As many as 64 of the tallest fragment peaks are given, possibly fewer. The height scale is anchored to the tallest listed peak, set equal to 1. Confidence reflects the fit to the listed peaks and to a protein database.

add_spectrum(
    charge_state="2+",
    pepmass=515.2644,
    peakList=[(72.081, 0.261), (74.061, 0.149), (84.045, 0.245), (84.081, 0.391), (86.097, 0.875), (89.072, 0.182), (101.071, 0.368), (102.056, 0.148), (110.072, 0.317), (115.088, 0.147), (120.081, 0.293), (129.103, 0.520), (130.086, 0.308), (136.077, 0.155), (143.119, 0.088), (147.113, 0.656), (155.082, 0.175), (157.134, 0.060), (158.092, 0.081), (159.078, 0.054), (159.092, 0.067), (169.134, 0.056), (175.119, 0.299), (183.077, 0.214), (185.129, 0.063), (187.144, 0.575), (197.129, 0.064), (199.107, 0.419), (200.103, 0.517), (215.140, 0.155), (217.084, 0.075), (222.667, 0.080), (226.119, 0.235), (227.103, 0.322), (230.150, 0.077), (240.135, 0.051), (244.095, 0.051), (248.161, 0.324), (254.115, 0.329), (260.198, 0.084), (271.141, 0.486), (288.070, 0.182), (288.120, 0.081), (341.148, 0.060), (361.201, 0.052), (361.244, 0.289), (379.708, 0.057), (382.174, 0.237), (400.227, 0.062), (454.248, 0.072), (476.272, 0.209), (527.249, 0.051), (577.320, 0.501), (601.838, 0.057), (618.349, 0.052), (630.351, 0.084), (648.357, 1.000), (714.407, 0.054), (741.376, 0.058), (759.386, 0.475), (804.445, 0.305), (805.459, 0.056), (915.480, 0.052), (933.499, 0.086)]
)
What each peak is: 147.11 y(1), 248.16 y(2), 361.24 y(3), 476.27 y(4), 577.32 y(5), 648.36 y(6), 183.08 b(2), 254.12 b(3), 382.17 b(4), 129.10 y(1)-H2O, 130.09 y(1)-NH3, 230.15 y(2)-H2O, 630.35 y(6)-H2O, 759.39 y(7)-NH3, 379.71 y(7)-H2O^2+, 84.05 a(1), 155.08 a(2), 226.12 a(3), 187.14 LT-CO internal, 197.13 LT-H2O internal, 200.10 AQ internal, 215.14 LT internal, 217.08 TD internal, 271.14 AAQ internal, 288.12 ATD internal, 74.06 imm(T), 84.08 imm(K-NH3), 86.10 imm(L/I), 101.07 imm(Q)
Candidates, best first: {"[-17.0265]-QAAQATDLTK": "99%"}
Modifications: cyclisation to pyroglutamate on the N-terminus; Theoretical neutral mass: 1028.5138 Da; Observed mass: 1028.514 Da

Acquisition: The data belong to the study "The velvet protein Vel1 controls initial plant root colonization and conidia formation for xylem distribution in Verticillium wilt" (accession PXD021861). Sample: Verticillium dahliae JR2. The sample was digested using trypsin. Acquisition instrument: Q Exactive HF. These are deconvoluted peaks, so an ion of higher charge, the precursor included, can appear at its 1+ m/z.